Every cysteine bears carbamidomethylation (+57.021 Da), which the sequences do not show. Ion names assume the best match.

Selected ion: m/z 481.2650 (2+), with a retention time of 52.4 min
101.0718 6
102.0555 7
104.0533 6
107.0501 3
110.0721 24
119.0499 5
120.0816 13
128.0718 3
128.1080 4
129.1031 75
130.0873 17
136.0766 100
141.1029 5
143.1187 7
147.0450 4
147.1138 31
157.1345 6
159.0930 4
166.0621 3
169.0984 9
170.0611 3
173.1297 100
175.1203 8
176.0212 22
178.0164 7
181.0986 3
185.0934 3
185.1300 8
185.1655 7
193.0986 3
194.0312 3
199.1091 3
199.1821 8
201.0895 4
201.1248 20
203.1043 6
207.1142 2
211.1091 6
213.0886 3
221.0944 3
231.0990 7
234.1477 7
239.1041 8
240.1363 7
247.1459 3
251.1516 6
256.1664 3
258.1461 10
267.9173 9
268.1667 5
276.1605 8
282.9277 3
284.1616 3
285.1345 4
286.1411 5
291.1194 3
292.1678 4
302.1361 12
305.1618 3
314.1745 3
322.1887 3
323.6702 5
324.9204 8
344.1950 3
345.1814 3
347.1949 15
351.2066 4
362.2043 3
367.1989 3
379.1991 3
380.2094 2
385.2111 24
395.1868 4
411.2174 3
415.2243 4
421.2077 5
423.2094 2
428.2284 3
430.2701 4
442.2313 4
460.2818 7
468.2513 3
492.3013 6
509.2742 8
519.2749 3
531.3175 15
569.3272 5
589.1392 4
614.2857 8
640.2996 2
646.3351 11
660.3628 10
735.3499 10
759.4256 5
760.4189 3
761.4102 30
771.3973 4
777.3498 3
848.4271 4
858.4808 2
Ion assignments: y1 +K 147.1138; y2 +E 276.1605; y3 +A 347.1949; y4 +L 460.2818; y5 +A 531.3175; y6 +E 660.3628; y7 +T 761.4102; b2 +SL 201.1248; y1-18 129.1031; y1-17 130.0873; y2-18 258.1461; b3-18 284.1616; a2 173.1297; internal ALA 256.1664; internal TEA 302.1361; internal EAL 314.1745; internal EALA 385.2111; internal LTEA 415.2243; Imm-E 102.0555
Hits:
- SLTEALAEK: 0.99
Modified residues: none | Theoretical neutral mass: 960.5128 Da | Error: +2.8 ppm | Intensity explained: 43% | Cleavages seen: 7 of 8 | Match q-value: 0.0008 | Protein match: DJ-1/PfpI domain-containing protein (100422789, A0A8R2GA95) | Position in protein: 86-94 | Neutral mass: 960.515 Da

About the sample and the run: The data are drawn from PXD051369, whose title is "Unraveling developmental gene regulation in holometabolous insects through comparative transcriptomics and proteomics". The origin of the sample is Bombyx mori. Sample conditions: material: whole animal; time: egg, freshly laid (white); stage: egg. The digestion used trypsin. Setup: Orbitrap Exploris 480, HCD.